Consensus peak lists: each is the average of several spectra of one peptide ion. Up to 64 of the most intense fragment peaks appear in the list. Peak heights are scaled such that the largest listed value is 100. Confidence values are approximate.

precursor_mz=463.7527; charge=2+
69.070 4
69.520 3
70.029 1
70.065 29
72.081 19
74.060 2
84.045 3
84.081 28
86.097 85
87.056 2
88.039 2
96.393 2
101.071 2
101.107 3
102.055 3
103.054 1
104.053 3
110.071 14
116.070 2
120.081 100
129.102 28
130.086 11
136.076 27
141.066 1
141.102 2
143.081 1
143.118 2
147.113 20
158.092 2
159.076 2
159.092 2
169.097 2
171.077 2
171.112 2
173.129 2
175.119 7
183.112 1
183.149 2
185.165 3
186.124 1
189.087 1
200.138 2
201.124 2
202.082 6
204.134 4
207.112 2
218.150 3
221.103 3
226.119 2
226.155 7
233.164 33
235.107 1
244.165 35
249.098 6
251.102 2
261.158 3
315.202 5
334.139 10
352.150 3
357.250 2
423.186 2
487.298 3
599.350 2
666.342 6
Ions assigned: y1 (147.113), y2 (244.165), y3 (315.202), y6 (666.342), b2 (261.158), y1-18 (129.102), y1-17 (130.086), y2-18 (226.155), a2 (233.164), int. AP-28 (141.102), int. AP (169.097), int. ST-18 (171.077), int. IS-28 (173.129), int. IS-18 (183.112), int. ST (189.087), int. IS (201.124), int. YA-28 (207.112), int. YA (235.107), int. STY-18 (334.139), int. STY (352.150), int. STYA (423.186), Imm-P (70.065), Imm-T (74.060), Imm-K-17 (84.081), Imm-L/I (86.097), Imm-K (101.107), Imm-F (120.081), Imm-Y (136.076)
Proposed peptide: FISTYAPK - almost certain, 98%
Modified residues: none; Share of listed intensity explained: 79%; Cleavages seen: 4 of 7; Source protein: Putative regulator AbrB (abrB, P75747); Position in protein: 338-345; Order not fixed by the main ion series: F1-I2, S3-Y5

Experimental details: Material from Escherichia coli was analysed. Dissociation method: HCD.